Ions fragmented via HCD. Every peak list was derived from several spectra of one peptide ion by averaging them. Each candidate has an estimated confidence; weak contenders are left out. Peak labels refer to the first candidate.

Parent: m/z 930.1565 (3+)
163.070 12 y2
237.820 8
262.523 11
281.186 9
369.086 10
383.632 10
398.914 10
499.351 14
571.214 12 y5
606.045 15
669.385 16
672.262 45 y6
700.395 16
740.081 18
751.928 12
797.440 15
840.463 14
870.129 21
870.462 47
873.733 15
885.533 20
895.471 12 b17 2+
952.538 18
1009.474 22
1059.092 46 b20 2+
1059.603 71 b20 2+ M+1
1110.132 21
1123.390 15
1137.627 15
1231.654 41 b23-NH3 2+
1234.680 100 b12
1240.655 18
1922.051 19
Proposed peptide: Q(-17.03)VTLRESGPALVKPTQTLTLTC(+57.02)TFSG [toss-up, 60%]; else anything else [toss-up, 40%]